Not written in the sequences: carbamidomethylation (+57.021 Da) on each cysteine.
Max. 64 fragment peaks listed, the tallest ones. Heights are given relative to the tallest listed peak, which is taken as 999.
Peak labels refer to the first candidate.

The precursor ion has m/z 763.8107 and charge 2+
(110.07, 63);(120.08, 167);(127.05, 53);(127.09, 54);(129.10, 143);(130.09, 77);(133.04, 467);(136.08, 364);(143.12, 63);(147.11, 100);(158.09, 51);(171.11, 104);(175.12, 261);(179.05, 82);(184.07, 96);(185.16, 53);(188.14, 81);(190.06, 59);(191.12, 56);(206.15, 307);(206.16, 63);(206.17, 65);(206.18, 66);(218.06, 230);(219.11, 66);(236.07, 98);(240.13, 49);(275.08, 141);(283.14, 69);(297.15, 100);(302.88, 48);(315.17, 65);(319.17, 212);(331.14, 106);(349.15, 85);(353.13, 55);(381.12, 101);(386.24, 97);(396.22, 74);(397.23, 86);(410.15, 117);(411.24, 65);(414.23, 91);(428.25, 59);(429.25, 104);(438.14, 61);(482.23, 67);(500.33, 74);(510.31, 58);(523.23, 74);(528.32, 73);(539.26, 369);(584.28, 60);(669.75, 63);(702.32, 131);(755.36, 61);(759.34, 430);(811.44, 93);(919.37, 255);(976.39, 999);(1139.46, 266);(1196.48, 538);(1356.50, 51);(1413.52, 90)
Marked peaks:
976.39	y9
1196.48	y11
133.04	immonium C(cam)
539.26	y5
136.08	immonium Y
1139.46	y10
175.12	y1
919.37	y8
218.06	int GC
319.17	y3
275.08	int GCG
331.14	b3
171.11	b2
381.12	int CGY
1413.52	y13
482.23	y4
143.12	a2
669.75	y12-H2O^2
438.14	int GCGY
190.06	int GC-CO
158.09	y1-NH3
1356.50	y12
Best candidate: LGCGYGYGCGYGSR
Probability: 99%
Molecular formula: C64H91N19O21S2
Error: -0.6 ppm
Matched intensity: 56%
Backbone bonds with an ion: 10 of 13
Observed mass: 1525.607 Da
Order not shown by the fragments: Y7-C9, G12-S13

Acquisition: Source organism: Mus musculus. Experimental condition: treatment: anti-MCCA antibody pull-down. Enzymatic digestion was performed using trypsin. Acquisition details: instrument Q Exactive, fragmentation HCD.